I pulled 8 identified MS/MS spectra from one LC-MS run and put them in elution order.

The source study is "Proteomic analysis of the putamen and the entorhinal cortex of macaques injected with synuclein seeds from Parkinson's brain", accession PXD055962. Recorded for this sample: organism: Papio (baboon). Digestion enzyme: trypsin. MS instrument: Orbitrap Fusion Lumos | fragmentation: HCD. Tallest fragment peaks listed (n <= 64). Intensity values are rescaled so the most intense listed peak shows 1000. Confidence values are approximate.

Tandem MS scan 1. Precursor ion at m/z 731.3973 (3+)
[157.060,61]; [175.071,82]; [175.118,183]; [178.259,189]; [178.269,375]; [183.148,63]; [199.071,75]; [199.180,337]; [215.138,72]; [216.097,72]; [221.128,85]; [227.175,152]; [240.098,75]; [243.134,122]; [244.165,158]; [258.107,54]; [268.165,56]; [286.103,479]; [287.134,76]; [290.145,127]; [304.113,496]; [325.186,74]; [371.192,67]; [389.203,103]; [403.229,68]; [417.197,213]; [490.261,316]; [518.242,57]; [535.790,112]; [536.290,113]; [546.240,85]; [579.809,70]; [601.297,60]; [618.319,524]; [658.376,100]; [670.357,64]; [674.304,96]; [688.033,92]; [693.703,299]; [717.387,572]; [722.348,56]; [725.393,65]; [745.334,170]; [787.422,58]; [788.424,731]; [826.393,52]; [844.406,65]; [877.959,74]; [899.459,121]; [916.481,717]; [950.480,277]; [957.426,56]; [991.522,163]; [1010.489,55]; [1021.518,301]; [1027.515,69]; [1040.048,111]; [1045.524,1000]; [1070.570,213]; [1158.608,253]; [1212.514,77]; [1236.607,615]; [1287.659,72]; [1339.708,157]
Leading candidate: IPGGLSEAKPATPEIQEIVDK
Probability: 0.90
Formula: C97H162N24O33
Backbone bonds with an ion: 7 of 20
Ions assigned:
[157.060,61] "?"; [175.071,82] "?"; [175.118,183] "?"; [178.259,189] "?"; [178.269,375] "?"; [183.148,63] "a2"; [199.071,75] "?"; [199.180,337] "?"; [215.138,72] "?"; [216.097,72] "?"; [221.128,85] "?"; [227.175,152] "?"; [240.098,75] "?"; [243.134,122] "?"; [244.165,158] "?"; [258.107,54] "?"; [268.165,56] "b3"; [286.103,479] "?"; [287.134,76] "?"; [290.145,127] "?"; [304.113,496] "?"; [325.186,74] "b4"; [371.192,67] "?"; [389.203,103] "?"; [403.229,68] "?"; [417.197,213] "?"; [490.261,316] "?"; [518.242,57] "?"; [535.790,112] "y9^2"; [536.290,113] "y9^2 M+1"; [546.240,85] "?"; [579.809,70] "?"; [601.297,60] "?"; [618.319,524] "?"; [658.376,100] "?"; [670.357,64] "y12^2"; [674.304,96] "?"; [688.033,92] "?"; [693.703,299] "y20^3"; [717.387,572] "?"; [722.348,56] "?"; [725.393,65] "?"; [745.334,170] "?"; [787.422,58] "?"; [788.424,731] "?"; [826.393,52] "?"; [844.406,65] "?"; [877.959,74] "y16^2"; [899.459,121] "?"; [916.481,717] "?"; [950.480,277] "?"; [957.426,56] "?"; [991.522,163] "y19^2"; [1010.489,55] "?"; [1021.518,301] "?"; [1027.515,69] "?"; [1040.048,111] "y20^2"; [1045.524,1000] "?"; [1070.570,213] "y9"; [1158.608,253] "?"; [1212.514,77] "?"; [1236.607,615] "?"; [1287.659,72] "?"; [1339.708,157] "y12"
Another precursor seems to contribute: SSEIEQAVQSLDR (2+), giving b2 175.071, y1 175.118, y2 290.145, b3 304.113, y3 403.229, b4 417.197, y4 490.261, b5 546.240, y5 618.319, y6 717.387, b7 745.334, y7 788.424, b8 844.406, y8 916.481, y9 1045.524, y10 1158.608, y11 1287.659

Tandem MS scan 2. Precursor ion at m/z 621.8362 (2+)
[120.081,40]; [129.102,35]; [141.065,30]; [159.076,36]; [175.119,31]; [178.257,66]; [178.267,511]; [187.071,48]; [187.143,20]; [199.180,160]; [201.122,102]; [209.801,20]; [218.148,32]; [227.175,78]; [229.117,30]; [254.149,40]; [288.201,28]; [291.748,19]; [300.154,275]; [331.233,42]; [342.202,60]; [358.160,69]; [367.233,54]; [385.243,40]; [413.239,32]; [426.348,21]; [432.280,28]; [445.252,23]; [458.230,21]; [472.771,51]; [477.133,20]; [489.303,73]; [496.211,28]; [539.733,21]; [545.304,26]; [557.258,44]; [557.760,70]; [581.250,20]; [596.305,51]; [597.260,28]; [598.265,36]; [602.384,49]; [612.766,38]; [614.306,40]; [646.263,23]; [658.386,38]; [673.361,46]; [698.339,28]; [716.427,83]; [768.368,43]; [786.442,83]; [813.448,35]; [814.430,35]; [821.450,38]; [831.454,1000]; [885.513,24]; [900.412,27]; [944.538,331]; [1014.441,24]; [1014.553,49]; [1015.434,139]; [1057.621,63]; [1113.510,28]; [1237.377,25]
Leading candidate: DIEVLQEQIR
Probability: 0.90
Formula: C53H91N15O19
Backbone bonds with an ion: 7 of 9
Ions assigned:
[120.081,40] "?"; [129.102,35] "?"; [141.065,30] "?"; [159.076,36] "?"; [175.119,31] "y1"; [178.257,66] "?"; [178.267,511] "?"; [187.071,48] "?"; [187.143,20] "?"; [199.180,160] "?"; [201.122,102] "a2"; [209.801,20] "?"; [218.148,32] "?"; [227.175,78] "?"; [229.117,30] "b2"; [254.149,40] "?"; [288.201,28] "y2"; [291.748,19] "?"; [300.154,275] "?"; [331.233,42] "?"; [342.202,60] "?"; [358.160,69] "b3"; [367.233,54] "?"; [385.243,40] "?"; [413.239,32] "?"; [426.348,21] "?"; [432.280,28] "?"; [445.252,23] "?"; [458.230,21] "?"; [472.771,51] "?"; [477.133,20] "?"; [489.303,73] "?"; [496.211,28] "?"; [539.733,21] "?"; [545.304,26] "y4"; [557.258,44] "?"; [557.760,70] "?"; [581.250,20] "?"; [596.305,51] "?"; [597.260,28] "?"; [598.265,36] "?"; [602.384,49] "?"; [612.766,38] "?"; [614.306,40] "?"; [646.263,23] "?"; [658.386,38] "?"; [673.361,46] "y5"; [698.339,28] "?"; [716.427,83] "?"; [768.368,43] "?"; [786.442,83] "y6"; [813.448,35] "?"; [814.430,35] "?"; [821.450,38] "?"; [831.454,1000] "?"; [885.513,24] "y7"; [900.412,27] "?"; [944.538,331] "?"; [1014.441,24] "?"; [1014.553,49] "y8"; [1015.434,139] "?"; [1057.621,63] "?"; [1113.510,28] "?"; [1237.377,25] "?"
Another precursor seems to contribute: ADLINNLGTIAK (2+), giving b2 187.071, y2 218.148, b3 300.154, y3 331.233, b4 413.239, y4 432.280, y5 489.303, y6 602.384, y7 716.427

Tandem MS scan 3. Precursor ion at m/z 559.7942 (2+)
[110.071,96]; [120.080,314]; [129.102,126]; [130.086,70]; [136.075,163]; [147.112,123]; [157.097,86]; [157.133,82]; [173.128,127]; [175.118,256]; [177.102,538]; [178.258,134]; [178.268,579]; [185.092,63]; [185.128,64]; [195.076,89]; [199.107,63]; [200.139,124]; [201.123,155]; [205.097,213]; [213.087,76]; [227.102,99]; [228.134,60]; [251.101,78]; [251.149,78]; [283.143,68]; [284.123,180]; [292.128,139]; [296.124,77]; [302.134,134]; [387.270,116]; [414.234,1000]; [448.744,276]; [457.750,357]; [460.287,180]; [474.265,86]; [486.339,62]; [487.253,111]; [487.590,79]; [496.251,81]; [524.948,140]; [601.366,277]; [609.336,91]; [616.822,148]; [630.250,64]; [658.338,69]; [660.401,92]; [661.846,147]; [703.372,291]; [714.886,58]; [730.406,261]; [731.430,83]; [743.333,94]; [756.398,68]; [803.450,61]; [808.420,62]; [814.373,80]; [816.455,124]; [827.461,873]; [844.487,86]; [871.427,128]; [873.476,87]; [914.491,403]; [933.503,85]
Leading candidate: GFSPEDVLVR
Probability: 0.99
Formula: C50H79N13O16
Backbone bonds with an ion: 7 of 9
Ions assigned:
[110.071,96] "?"; [120.080,314] "immonium F"; [129.102,126] "?"; [130.086,70] "?"; [136.075,163] "?"; [147.112,123] "?"; [157.097,86] "internal SP-CO"; [157.133,82] "?"; [173.128,127] "?"; [175.118,256] "y1"; [177.102,538] "a2"; [178.258,134] "?"; [178.268,579] "?"; [185.092,63] "internal SP"; [185.128,64] "?"; [195.076,89] "?"; [199.107,63] "internal PE-CO"; [200.139,124] "?"; [201.123,155] "?"; [205.097,213] "b2"; [213.087,76] "?"; [227.102,99] "internal PE"; [228.134,60] "?"; [251.101,78] "?"; [251.149,78] "?"; [283.143,68] "?"; [284.123,180] "?"; [292.128,139] "b3"; [296.124,77] "?"; [302.134,134] "?"; [387.270,116] "y3"; [414.234,1000] "y7^2"; [448.744,276] "y8-H2O^2"; [457.750,357] "y8^2"; [460.287,180] "?"; [474.265,86] "?"; [486.339,62] "y4"; [487.253,111] "?"; [487.590,79] "?"; [496.251,81] "?"; [524.948,140] "?"; [601.366,277] "y5"; [609.336,91] "?"; [616.822,148] "?"; [630.250,64] "?"; [658.338,69] "?"; [660.401,92] "?"; [661.846,147] "?"; [703.372,291] "?"; [714.886,58] "?"; [730.406,261] "y6"; [731.430,83] "?"; [743.333,94] "?"; [756.398,68] "?"; [803.450,61] "?"; [808.420,62] "?"; [814.373,80] "?"; [816.455,124] "?"; [827.461,873] "y7"; [844.487,86] "?"; [871.427,128] "?"; [873.476,87] "?"; [914.491,403] "y8"; [933.503,85] "?"
Another precursor seems to contribute: SC[Carbamidomethyl]DFLSSFR (2+), giving y4 496.251, y5 609.336, y6 756.398, y7 871.427

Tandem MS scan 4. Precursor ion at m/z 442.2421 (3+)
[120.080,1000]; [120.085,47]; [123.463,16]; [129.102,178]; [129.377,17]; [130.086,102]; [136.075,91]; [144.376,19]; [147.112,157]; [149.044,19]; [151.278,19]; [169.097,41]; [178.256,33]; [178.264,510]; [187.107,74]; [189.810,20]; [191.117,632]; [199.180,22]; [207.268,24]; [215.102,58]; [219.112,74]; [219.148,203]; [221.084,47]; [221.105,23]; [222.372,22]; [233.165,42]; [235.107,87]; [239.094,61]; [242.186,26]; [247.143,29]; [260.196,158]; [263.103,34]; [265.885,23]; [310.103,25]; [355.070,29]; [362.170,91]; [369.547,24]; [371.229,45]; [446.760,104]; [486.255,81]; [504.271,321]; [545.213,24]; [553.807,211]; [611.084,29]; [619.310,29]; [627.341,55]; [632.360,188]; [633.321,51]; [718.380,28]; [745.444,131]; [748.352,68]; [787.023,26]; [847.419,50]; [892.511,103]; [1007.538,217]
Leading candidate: AFVDFLKDEIK
Probability: 0.99
Formula: C63H97N13O18
Backbone bonds with an ion: 8 of 10
Ions assigned:
[120.080,1000] "immonium F"; [120.085,47] "?"; [123.463,16] "?"; [129.102,178] "y1-H2O"; [129.377,17] "?"; [130.086,102] "y1-NH3"; [136.075,91] "?"; [144.376,19] "?"; [147.112,157] "y1"; [149.044,19] "?"; [151.278,19] "?"; [169.097,41] "?"; [178.256,33] "?"; [178.264,510] "?"; [187.107,74] "internal VD-CO"; [189.810,20] "?"; [191.117,632] "a2"; [199.180,22] "?"; [207.268,24] "?"; [215.102,58] "internal VD"; [219.112,74] "b2"; [219.148,203] "internal FV-CO"; [221.084,47] "?"; [221.105,23] "?"; [222.372,22] "?"; [233.165,42] "?"; [235.107,87] "internal DF-CO"; [239.094,61] "?"; [242.186,26] "y2-H2O"; [247.143,29] "internal FV"; [260.196,158] "y2"; [263.103,34] "internal DF"; [265.885,23] "?"; [310.103,25] "?"; [355.070,29] "?"; [362.170,91] "internal FVD"; [369.547,24] "?"; [371.229,45] "y3-H2O"; [446.760,104] "y7^2"; [486.255,81] "y4-H2O"; [504.271,321] "?"; [545.213,24] "?"; [553.807,211] "y9^2"; [611.084,29] "?"; [619.310,29] "?"; [627.341,55] "y10^2"; [632.360,188] "y5"; [633.321,51] "?"; [718.380,28] "?"; [745.444,131] "y6"; [748.352,68] "?"; [787.023,26] "?"; [847.419,50] "?"; [892.511,103] "y7"; [1007.538,217] "y8"

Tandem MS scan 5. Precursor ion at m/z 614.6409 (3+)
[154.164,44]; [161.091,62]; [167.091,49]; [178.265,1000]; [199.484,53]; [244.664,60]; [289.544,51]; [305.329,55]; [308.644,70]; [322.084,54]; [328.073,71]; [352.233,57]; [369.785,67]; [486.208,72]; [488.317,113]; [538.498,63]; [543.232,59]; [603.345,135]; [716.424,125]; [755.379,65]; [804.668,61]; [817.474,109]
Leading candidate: TSSIADEGTYTLDSILR
Probability: 0.90
Formula: C78H128N20O31
Backbone bonds with an ion: 4 of 16
Ions assigned:
[154.164,44] "?"; [161.091,62] "a2"; [167.091,49] "?"; [178.265,1000] "?"; [199.484,53] "?"; [244.664,60] "y4^2"; [289.544,51] "?"; [305.329,55] "?"; [308.644,70] "?"; [322.084,54] "?"; [328.073,71] "?"; [352.233,57] "?"; [369.785,67] "?"; [486.208,72] "?"; [488.317,113] "y4"; [538.498,63] "?"; [543.232,59] "?"; [603.345,135] "y5"; [716.424,125] "y6"; [755.379,65] "?"; [804.668,61] "?"; [817.474,109] "y7"

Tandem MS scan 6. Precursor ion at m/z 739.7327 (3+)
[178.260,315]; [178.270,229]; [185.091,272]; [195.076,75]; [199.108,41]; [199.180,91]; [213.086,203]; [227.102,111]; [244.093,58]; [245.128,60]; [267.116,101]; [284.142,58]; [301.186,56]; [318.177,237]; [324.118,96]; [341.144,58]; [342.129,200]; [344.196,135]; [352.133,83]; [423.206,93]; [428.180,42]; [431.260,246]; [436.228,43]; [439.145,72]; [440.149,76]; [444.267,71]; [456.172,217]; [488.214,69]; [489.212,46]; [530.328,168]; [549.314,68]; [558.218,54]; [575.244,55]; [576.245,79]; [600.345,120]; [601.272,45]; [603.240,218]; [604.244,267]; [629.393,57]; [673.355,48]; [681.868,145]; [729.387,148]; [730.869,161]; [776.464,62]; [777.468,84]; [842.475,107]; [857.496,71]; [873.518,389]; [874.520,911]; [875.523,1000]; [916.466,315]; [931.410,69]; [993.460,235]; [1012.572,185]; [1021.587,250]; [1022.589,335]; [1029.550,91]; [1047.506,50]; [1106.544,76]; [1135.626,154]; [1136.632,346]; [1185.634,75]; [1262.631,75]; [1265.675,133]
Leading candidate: HAAGVLAEEDLVGLLEPINTR
Probability: 0.90
Formula: C97H161N27O32
Backbone bonds with an ion: 9 of 20
Ions assigned:
[178.260,315] "?"; [178.270,229] "?"; [185.091,272] "?"; [195.076,75] "?"; [199.108,41] "?"; [199.180,91] "?"; [213.086,203] "?"; [227.102,111] "?"; [244.093,58] "?"; [245.128,60] "?"; [267.116,101] "?"; [284.142,58] "?"; [301.186,56] "?"; [318.177,237] "?"; [324.118,96] "?"; [341.144,58] "?"; [342.129,200] "?"; [344.196,135] "?"; [352.133,83] "?"; [423.206,93] "?"; [428.180,42] "?"; [431.260,246] "?"; [436.228,43] "b5"; [439.145,72] "?"; [440.149,76] "?"; [444.267,71] "?"; [456.172,217] "?"; [488.214,69] "?"; [489.212,46] "?"; [530.328,168] "?"; [549.314,68] "b6"; [558.218,54] "?"; [575.244,55] "?"; [576.245,79] "?"; [600.345,120] "y5"; [601.272,45] "?"; [603.240,218] "?"; [604.244,267] "?"; [629.393,57] "?"; [673.355,48] "?"; [681.868,145] "?"; [729.387,148] "y6"; [730.869,161] "?"; [776.464,62] "?"; [777.468,84] "?"; [842.475,107] "y7"; [857.496,71] "?"; [873.518,389] "?"; [874.520,911] "?"; [875.523,1000] "?"; [916.466,315] "?"; [931.410,69] "?"; [993.460,235] "b10"; [1012.572,185] "y9"; [1021.587,250] "?"; [1022.589,335] "?"; [1029.550,91] "?"; [1047.506,50] "?"; [1106.544,76] "b11"; [1135.626,154] "?"; [1136.632,346] "?"; [1185.634,75] "?"; [1262.631,75] "b13"; [1265.675,133] "?"
Another precursor seems to contribute: DPENFPFVVLGNK (2+), giving b2 213.086, y3 318.177, b3 342.129, y4 431.260, b4 456.172, y5 530.328, b5 603.240, y6 629.393, y7 776.464, y8 873.518

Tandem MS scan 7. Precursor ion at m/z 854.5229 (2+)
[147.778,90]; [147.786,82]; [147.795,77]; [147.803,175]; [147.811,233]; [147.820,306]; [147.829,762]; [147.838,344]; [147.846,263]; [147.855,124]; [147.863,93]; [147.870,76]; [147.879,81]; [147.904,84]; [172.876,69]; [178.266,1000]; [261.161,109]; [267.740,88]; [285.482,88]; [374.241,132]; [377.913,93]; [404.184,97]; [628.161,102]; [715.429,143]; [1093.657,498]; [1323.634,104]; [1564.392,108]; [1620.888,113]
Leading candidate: LFLLQPPLAPSGLTLK
Probability: 0.90
Formula: C83H138N18O20
Backbone bonds with an ion: 4 of 15
Ions assigned:
[147.778,90] "?"; [147.786,82] "?"; [147.795,77] "?"; [147.803,175] "?"; [147.811,233] "?"; [147.820,306] "?"; [147.829,762] "?"; [147.838,344] "?"; [147.846,263] "?"; [147.855,124] "?"; [147.863,93] "?"; [147.870,76] "?"; [147.879,81] "?"; [147.904,84] "?"; [172.876,69] "?"; [178.266,1000] "?"; [261.161,109] "b2"; [267.740,88] "?"; [285.482,88] "?"; [374.241,132] "b3"; [377.913,93] "?"; [404.184,97] "?"; [628.161,102] "?"; [715.429,143] "y7"; [1093.657,498] "y11"; [1323.634,104] "?"; [1564.392,108] "?"; [1620.888,113] "?"

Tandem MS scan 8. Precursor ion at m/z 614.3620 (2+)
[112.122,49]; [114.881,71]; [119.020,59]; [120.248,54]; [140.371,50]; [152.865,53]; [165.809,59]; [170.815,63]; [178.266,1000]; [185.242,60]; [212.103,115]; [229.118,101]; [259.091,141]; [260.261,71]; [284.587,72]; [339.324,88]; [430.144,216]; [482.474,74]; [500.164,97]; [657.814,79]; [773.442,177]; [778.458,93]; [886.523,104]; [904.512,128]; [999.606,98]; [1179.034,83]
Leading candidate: LDILDVLGEIK
Probability: 0.90
Formula: C56H98N12O18
Backbone bonds with an ion: 3 of 10
Ions assigned:
[112.122,49] "?"; [114.881,71] "?"; [119.020,59] "?"; [120.248,54] "?"; [140.371,50] "?"; [152.865,53] "?"; [165.809,59] "?"; [170.815,63] "?"; [178.266,1000] "?"; [185.242,60] "?"; [212.103,115] "?"; [229.118,101] "b2"; [259.091,141] "?"; [260.261,71] "?"; [284.587,72] "?"; [339.324,88] "?"; [430.144,216] "?"; [482.474,74] "?"; [500.164,97] "?"; [657.814,79] "?"; [773.442,177] "y7"; [778.458,93] "?"; [886.523,104] "y8"; [904.512,128] "?"; [999.606,98] "y9"; [1179.034,83] "?"